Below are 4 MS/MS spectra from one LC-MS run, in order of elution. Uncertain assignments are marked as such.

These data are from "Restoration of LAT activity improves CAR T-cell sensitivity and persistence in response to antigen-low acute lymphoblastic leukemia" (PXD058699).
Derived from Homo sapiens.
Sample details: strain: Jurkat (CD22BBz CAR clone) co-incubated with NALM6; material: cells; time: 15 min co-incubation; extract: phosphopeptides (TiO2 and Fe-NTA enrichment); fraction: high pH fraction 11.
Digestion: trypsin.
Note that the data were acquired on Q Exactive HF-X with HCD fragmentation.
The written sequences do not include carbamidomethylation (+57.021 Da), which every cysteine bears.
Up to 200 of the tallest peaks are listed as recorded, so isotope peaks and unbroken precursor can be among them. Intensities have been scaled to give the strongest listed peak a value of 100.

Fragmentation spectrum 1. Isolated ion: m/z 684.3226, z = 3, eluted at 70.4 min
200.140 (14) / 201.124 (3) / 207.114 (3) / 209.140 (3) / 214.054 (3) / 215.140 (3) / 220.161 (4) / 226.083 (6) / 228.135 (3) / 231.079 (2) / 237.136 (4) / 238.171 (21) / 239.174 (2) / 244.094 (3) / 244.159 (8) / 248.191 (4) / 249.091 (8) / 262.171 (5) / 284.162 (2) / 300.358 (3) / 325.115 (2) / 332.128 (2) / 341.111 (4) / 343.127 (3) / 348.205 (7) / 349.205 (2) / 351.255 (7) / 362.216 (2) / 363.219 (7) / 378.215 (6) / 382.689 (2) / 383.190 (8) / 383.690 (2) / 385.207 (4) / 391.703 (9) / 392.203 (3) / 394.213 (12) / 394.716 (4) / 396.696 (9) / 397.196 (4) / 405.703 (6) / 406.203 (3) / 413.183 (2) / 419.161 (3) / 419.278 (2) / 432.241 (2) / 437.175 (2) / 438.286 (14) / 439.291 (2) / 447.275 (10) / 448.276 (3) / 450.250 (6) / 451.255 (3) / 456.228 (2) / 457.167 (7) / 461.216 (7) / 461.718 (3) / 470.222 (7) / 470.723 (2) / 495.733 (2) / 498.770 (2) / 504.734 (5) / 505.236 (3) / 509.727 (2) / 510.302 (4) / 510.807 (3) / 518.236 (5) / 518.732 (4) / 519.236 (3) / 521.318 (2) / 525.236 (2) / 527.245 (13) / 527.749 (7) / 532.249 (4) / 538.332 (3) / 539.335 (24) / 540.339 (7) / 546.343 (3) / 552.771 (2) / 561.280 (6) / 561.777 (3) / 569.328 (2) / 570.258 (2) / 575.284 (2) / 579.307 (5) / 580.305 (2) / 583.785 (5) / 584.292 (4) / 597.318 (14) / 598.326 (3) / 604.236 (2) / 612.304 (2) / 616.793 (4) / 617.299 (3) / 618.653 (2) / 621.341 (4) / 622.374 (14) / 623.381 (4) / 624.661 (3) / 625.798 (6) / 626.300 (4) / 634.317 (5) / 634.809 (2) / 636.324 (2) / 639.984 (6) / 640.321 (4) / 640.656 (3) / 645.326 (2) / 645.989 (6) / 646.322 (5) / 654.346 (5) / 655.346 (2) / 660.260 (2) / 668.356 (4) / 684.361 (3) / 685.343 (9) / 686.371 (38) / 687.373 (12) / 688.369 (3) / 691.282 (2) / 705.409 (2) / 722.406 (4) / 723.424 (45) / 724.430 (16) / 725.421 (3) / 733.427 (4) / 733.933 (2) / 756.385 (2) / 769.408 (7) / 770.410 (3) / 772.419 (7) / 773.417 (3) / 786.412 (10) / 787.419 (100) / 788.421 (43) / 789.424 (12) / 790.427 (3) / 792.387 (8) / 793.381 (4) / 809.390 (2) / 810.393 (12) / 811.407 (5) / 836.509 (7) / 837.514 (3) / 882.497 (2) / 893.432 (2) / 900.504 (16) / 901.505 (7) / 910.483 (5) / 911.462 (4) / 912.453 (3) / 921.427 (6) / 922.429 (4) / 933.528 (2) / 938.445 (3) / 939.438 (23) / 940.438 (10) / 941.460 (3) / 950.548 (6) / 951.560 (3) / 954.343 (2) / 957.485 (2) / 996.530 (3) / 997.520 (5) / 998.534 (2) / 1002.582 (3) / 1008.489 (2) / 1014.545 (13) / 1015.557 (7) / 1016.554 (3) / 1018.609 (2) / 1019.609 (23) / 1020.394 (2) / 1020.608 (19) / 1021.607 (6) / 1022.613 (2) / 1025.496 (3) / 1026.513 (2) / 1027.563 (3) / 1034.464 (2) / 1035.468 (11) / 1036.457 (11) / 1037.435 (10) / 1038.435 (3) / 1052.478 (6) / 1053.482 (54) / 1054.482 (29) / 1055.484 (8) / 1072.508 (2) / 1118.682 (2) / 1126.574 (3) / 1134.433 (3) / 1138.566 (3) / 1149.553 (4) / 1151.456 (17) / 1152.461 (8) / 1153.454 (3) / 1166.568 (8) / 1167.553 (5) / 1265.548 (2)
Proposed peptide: K(+4.03)ETSFGS(+79.97)SENITM(+15.99)TSLSK(+4.03), 70% / K(+4.03)ETSFGSS(+79.97)ENITM(+15.99)TSLSK(+4.03), 25%
Too few site-determining ions to place the modification firmly.
Interpreted peaks (best match):
  238.17 y_2
  351.26 y_3
  438.29 y_4
  539.34 y_5
  686.37 y_6
  787.42 y_7
  394.21 y_7++
  900.50 y_8
  1014.55 y_9
  262.17 b_2
  363.22 b_3
  450.25 b_4
  597.32 b_5
  654.35 b_6
  1151.46 b_10
  220.16 y_2-H2O
  622.37 y_6-CH4SO
  668.36 y_6-H2O
  723.42 y_7-CH4SO
  769.41 y_7-H2O
  362.22 y_7-CH4SO++
  385.21 y_7-H2O++
  836.51 y_8-CH4SO
  882.50 y_8-H2O
  950.55 y_9-CH4SO
  996.53 y_9-H2O
  997.52 y_9-NH3
  498.77 y_9-H2O++
  244.16 b_2-H2O
  432.24 b_4-H2O
  579.31 b_5-H2O
  636.32 b_6-H2O
  810.39 b_8-H3PO4
  405.70 b_8-H3PO4++
  939.44 b_9-H3PO4
  1020.39 b_9-NH3
  470.22 b_9-H3PO4++
  1053.48 b_10-H3PO4
  1134.43 b_10-NH3
  527.25 b_10-H3PO4++
  1166.57 b_11-H3PO4
  583.79 b_11-H3PO4++
  569.33 a_5
  200.14 internal NI-CO
  201.12 internal SL
  215.14 internal IT
  226.08 internal EN-H2O
  228.14 internal NI
  231.08 internal TM(+15.99)-H2O
  244.09 internal EN
  249.09 internal TM(+15.99)
  239.17 y_2 M+1
  394.72 y_7++ M+1
  406.20 b_8-H3PO4++ M+1
  439.29 y_4 M+1
  451.26 b_4 M+1
  470.72 b_9-H3PO4++ M+1
  527.75 b_10-H3PO4++ M+1
  540.34 y_5 M+1
  580.31 b_5-H2O M+1
  584.29 b_11-H3PO4++ M+1
  598.33 b_5 M+1
  623.38 y_6-CH4SO M+1
  655.35 b_6 M+1
  687.37 y_6 M+1
  724.43 y_7-CH4SO M+1
  770.41 y_7-H2O M+1
  788.42 y_7 M+1
  789.42 y_7 M+2
  790.43 y_7 M+3
  837.51 y_8-CH4SO M+1
  901.51 y_8 M+1
  940.44 b_9-H3PO4 M+1
  951.56 y_9-CH4SO M+1
  1015.56 y_9 M+1
  1016.55 y_9 M+2
  1054.48 b_10-H3PO4 M+1
  1055.48 b_10-H3PO4 M+2
  1152.46 b_10 M+1

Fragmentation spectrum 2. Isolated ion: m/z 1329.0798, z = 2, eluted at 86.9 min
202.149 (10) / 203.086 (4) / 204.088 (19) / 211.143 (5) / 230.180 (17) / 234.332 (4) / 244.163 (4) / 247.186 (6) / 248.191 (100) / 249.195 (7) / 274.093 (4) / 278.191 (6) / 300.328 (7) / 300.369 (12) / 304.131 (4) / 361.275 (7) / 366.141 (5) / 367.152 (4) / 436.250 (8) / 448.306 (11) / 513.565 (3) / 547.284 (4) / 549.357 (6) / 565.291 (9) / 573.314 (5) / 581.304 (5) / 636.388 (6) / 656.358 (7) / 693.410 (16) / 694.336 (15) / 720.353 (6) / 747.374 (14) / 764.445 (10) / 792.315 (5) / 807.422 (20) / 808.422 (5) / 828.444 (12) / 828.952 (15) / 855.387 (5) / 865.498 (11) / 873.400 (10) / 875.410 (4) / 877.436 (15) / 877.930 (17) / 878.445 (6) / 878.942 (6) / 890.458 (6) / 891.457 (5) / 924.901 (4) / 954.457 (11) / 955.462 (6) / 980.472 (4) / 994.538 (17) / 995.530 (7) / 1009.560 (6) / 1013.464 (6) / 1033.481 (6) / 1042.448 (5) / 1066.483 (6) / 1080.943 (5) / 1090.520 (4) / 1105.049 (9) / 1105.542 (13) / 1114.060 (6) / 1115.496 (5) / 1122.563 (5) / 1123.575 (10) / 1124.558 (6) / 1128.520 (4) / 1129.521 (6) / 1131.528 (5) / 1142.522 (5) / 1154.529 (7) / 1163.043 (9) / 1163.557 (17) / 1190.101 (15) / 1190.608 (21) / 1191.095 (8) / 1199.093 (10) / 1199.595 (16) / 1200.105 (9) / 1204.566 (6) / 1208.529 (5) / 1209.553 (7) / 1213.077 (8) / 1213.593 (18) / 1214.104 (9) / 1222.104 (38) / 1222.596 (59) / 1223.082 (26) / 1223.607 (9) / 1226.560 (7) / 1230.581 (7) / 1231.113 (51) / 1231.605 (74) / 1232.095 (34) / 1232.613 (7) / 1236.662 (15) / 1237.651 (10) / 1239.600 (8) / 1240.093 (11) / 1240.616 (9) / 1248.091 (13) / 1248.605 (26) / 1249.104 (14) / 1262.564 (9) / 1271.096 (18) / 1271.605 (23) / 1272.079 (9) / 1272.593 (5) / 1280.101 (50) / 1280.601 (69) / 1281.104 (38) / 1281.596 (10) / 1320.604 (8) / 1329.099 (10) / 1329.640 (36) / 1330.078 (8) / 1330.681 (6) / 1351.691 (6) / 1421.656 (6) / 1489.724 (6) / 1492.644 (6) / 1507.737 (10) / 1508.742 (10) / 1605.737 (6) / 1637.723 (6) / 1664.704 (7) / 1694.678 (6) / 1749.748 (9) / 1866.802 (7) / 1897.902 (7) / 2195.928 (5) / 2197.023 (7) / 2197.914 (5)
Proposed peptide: S(+79.97)FSK(+4.03)EELM(+15.99)SS(+79.97)DLEETAGSTSIPK(+4.03), 30% / S(+79.97)FSK(+4.03)EELM(+15.99)S(+79.97)SDLEETAGSTSIPK(+4.03), 30% / SFS(+79.97)K(+4.03)EELM(+15.99)SS(+79.97)DLEETAGSTSIPK(+4.03), 20% / SFS(+79.97)K(+4.03)EELM(+15.99)S(+79.97)SDLEETAGSTSIPK(+4.03), 20%
Too few site-determining ions to place the modification firmly.
Interpreted peaks (best match):
  248.19 y_2
  361.28 y_3
  448.31 y_4
  549.36 y_5
  636.39 y_6
  693.41 y_7
  764.45 y_8
  865.50 y_9
  994.54 y_10
  1123.58 y_11
  1236.66 y_12
  1351.69 y_13
  1605.74 y_15
  1128.52 y_20++
  792.32 b_6
  230.18 y_2-H2O
  1507.74 y_15-H3PO4
  924.90 y_17-NH3++
  1163.04 y_21-H2O++
  304.13 b_3-H3PO4
  436.25 b_4-H3PO4
  565.29 b_5-H3PO4
  694.34 b_6-H3PO4
  807.42 b_7-H3PO4
  954.46 b_8-H3PO4
  1694.68 b_14-H3PO4
  1280.10 precursor-H3PO4++
  249.20 y_2 M+1
  808.42 b_7-H3PO4 M+1
  955.46 b_8-H3PO4 M+1
  1280.60 precursor-H3PO4++ M+1
  1281.10 precursor-H3PO4++ M+2
  1281.60 precursor-H3PO4++ M+3
  1508.74 y_15-H3PO4 M+1

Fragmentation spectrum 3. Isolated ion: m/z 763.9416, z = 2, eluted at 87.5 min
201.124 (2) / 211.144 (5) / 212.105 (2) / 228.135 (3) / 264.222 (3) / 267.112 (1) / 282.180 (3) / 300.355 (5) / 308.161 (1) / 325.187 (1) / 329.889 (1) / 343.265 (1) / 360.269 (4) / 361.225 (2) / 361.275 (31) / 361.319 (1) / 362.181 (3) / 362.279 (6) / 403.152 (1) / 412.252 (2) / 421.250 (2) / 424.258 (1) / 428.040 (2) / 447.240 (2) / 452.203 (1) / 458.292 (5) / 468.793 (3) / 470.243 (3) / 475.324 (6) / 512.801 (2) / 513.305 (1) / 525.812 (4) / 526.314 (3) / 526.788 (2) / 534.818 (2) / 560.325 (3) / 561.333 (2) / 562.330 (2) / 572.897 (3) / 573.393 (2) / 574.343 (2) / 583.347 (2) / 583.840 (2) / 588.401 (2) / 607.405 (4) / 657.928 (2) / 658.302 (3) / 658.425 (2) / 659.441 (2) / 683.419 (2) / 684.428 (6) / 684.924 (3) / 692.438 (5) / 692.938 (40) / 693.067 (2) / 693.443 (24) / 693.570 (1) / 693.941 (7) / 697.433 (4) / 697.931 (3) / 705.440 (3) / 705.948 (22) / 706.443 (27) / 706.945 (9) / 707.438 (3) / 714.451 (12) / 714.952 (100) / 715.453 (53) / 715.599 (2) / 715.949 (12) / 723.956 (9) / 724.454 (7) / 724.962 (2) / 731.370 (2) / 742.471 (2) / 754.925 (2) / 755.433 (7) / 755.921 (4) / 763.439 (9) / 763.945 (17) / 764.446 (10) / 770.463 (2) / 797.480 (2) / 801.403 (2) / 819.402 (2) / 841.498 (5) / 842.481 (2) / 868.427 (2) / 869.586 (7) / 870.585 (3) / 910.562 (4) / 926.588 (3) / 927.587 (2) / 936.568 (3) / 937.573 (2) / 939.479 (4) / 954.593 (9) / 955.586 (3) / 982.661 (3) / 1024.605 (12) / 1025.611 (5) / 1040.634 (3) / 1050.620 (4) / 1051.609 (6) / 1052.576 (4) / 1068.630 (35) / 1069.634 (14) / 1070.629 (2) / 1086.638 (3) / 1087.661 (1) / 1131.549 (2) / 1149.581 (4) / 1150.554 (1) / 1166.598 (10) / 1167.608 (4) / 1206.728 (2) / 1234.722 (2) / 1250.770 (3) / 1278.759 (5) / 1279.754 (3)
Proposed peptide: NTS(+79.97)R(+6.02)LPLALNPLK(+4.03), 90% / NT(+79.97)SR(+6.02)LPLALNPLK(+4.03), 5%
Too few site-determining ions to place the modification firmly.
Interpreted peaks (best match):
  264.22 y_2
  361.28 y_3
  475.32 y_4
  588.40 y_5
  659.44 y_6
  869.59 y_8
  982.66 y_9
  572.90 y_10++
  658.30 b_5
  868.43 b_7
  939.48 b_8
  470.24 b_8++
  1052.58 b_9
  526.79 b_9++
  1166.60 b_10
  343.27 y_3-H2O
  458.29 y_4-NH3
  607.41 y_11-H3PO4++
  657.93 y_12-H3PO4++
  447.24 b_4-H3PO4
  560.33 b_5-H3PO4
  770.46 b_7-H3PO4
  841.50 b_8-H3PO4
  421.25 b_8-H3PO4++
  954.59 b_9-H3PO4
  1068.63 b_10-H3PO4
  1149.58 b_10-NH3
  534.82 b_10-H3PO4++
  583.35 b_11-H3PO4++
  1278.76 b_12-H3PO4
  714.95 precursor-H3PO4++
  754.93 precursor-H2O++
  755.43 precursor-NH3++
  763.95 precursor++
  211.14 internal LP
  212.11 internal NP
  228.14 internal LN
  282.18 internal PLA
  325.19 internal LNP
  362.28 y_3 M+1
  658.43 y_12-H3PO4++ M+1
  715.45 precursor-H3PO4++ M+1
  715.95 precursor-H3PO4++ M+2
  764.45 precursor++ M+1
  870.59 y_8 M+1
  1069.63 b_10-H3PO4 M+1
  1070.63 b_10-H3PO4 M+2
  1167.61 b_10 M+1
  1279.75 b_12-H3PO4 M+1

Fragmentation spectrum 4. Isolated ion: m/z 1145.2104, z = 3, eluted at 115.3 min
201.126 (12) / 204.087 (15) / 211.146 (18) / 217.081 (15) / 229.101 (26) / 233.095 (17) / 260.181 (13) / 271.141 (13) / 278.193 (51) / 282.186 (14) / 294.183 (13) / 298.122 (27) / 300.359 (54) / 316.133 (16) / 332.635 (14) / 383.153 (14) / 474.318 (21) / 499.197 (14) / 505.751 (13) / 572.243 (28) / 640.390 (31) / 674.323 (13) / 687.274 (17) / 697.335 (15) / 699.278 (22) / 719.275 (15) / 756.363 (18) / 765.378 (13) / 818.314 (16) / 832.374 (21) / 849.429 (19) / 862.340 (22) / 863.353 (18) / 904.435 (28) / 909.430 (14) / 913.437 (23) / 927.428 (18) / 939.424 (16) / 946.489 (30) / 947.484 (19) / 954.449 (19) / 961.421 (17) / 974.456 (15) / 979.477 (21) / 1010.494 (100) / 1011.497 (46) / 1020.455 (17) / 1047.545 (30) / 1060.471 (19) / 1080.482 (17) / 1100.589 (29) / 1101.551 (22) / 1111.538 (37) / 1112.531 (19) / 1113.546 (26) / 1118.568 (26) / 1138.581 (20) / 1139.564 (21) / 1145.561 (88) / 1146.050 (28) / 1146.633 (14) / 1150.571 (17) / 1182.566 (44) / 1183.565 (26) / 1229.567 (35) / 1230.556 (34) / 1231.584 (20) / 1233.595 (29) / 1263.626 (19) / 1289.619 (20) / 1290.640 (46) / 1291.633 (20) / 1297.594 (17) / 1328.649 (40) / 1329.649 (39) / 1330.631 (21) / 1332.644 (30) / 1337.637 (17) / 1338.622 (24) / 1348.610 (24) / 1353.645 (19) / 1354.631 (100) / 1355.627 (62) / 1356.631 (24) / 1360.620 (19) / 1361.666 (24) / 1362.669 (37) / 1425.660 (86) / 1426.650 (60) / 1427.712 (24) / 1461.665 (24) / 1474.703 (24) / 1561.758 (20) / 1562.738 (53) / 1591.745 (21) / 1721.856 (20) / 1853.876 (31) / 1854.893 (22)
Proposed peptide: LTPR(+6.02)PS(+79.97)PSPMIESTPMSIAGDATPLLDEM(+15.99)DR(+6.02), 65% / LTPR(+6.02)PSPS(+79.97)PMIESTPMSIAGDATPLLDEM(+15.99)DR(+6.02), 10% / LT(+79.97)PR(+6.02)PSPSPMIESTPMSIAGDATPLLDEM(+15.99)DR(+6.02), 10%
Too few site-determining ions to place the modification firmly.
Interpreted peaks (best match):
  572.24 y_4
  687.27 y_5
  913.44 y_7
  1010.49 y_8
  505.75 y_8++
  1111.54 y_9
  1182.57 y_10
  1297.59 y_11
  1354.63 y_12
  1425.66 y_13
  1853.88 y_17
  927.43 y_17++
  1348.61 y_25++
  474.32 b_4
  1263.63 b_11
  946.49 y_8-CH4SO
  1047.55 y_9-CH4SO
  1361.67 y_13-CH4SO
  294.18 b_3-H2O
  640.39 b_6-H3PO4
  904.44 b_8-H2O
  1461.67 b_13-H2O
  1562.74 b_14-H2O
  939.42 b_17-H2O++
  298.12 internal SPM-H2O
  316.13 internal SPM
  947.48 y_8-CH4SO M+1
  1011.50 y_8 M+1
  1183.57 y_10 M+1
  1355.63 y_12 M+1
  1356.63 y_12 M+2
  1362.67 y_13-CH4SO M+1
  1854.89 y_17 M+1